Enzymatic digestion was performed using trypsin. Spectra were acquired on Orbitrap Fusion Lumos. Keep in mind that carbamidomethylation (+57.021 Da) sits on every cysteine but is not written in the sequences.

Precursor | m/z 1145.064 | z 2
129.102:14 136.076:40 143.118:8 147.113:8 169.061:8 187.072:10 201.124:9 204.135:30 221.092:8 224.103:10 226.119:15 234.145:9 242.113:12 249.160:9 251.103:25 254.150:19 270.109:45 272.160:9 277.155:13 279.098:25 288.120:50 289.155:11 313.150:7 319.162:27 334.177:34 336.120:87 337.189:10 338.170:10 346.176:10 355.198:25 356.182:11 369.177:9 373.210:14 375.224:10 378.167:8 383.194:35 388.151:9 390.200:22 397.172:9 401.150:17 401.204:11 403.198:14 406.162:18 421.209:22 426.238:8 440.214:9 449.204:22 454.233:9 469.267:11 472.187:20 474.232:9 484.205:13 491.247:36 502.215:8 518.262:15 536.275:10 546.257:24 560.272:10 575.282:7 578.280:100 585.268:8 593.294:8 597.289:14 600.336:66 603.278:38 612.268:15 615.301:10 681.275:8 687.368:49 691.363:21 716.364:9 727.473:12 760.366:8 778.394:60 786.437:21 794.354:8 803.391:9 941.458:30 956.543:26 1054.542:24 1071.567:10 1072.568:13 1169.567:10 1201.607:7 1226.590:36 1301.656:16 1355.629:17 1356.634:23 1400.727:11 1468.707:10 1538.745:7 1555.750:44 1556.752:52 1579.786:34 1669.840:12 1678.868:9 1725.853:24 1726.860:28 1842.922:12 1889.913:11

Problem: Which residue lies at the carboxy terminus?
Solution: Lysine (K)

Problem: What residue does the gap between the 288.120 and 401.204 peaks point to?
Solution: The difference is 113.084, which corresponds to leucine or isoleucine (L/I), residue mass 113.084.

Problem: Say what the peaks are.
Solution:
147.113,y1 +K
204.135,y2 +G
319.162,y3 +D
390.200,y4 +A
491.247,y5 +T
578.280,y6 +S
691.363,y7 +I
778.394,y8 +S
941.458,y9 +Y
1054.542,y10 +L
1169.567,y11 +D
1226.590,y12 +G
1355.629,y13 +E
1468.707,y14 +L
1555.750,y15 +S
1725.853,y17 +GI
187.072,b2 +EG
288.120,b3 +T
401.204,b4 +L
129.102,y1-H2O
560.272,y6-H2O
169.061,b2-H2O
270.109,b3-H2O
383.194,b4-H2O
546.257,b5-H2O
603.278,b6-H2O
716.364,b7-H2O
803.391,b8-H2O
373.210,a4
201.124,IS internal
221.092,YG internal
249.160,LY-CO internal
251.103,YS internal
254.150,GTL-H2O internal
272.160,GTL internal
277.155,LY internal
334.177,LYG internal
421.209,YGIS internal
449.204,GDLY internal
136.076,imm. Y
1356.634,y13 isotope
1556.752,y15 isotope
1726.860,y17 isotope

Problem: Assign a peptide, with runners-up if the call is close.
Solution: EGTLYGISLEGDLYSISTADGK
Chance of being right: 0.99

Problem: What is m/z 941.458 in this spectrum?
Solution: Ion y9 is the peak at m/z 941.458: the last 9 residues (YSISTADGK), charge 1+.

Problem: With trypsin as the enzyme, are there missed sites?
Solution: No, none.

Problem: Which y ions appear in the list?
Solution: y1, y2, y3, y4, y5, y6, y7, y8, y9, y10, y11, y12, y13, y14, y15 and y17.

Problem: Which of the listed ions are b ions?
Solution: b2, b3 and b4.